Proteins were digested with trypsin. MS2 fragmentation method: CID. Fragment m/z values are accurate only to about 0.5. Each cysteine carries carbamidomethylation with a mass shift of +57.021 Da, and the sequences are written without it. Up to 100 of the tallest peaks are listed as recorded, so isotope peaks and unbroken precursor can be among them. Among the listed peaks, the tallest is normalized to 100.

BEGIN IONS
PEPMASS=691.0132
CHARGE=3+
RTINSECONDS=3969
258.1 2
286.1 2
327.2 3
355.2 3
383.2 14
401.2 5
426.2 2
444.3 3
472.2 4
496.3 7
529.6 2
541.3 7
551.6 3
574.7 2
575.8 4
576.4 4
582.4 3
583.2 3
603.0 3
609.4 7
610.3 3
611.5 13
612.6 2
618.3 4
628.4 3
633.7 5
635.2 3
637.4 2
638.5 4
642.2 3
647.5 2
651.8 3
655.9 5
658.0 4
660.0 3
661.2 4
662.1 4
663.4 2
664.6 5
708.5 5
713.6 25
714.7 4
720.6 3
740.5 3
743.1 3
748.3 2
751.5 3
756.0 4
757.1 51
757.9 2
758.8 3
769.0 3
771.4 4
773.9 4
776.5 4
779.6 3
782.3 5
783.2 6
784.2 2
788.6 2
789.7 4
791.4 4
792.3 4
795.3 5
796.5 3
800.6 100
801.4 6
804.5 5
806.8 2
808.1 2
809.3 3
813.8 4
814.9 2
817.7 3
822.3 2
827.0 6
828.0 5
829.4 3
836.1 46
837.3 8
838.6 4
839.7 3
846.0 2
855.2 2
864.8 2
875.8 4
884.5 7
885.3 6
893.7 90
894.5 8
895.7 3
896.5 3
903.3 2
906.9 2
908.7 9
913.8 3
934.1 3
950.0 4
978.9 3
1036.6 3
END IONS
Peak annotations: {"383.2": "y3", "496.3": "y4", "609.4": "y5", "708.5": "y6", "908.7": "y8", "1036.6": "y9", "713.6": "y13++", "757.1": "y14++", "800.6": "y15++", "893.7": "y17++", "836.1": "b17-H2O++ or y16++", "610.3": "y5 M+1"}
Match: NGIDASSGFADQAEVLIHAR
Confidence: 99%
Next best: none in contention
Elemental formula: C88H139N27O31 | Calculated mass: 2070.0130 Da | Intensity explained: 53% | Cleavages seen: 10 of 19 | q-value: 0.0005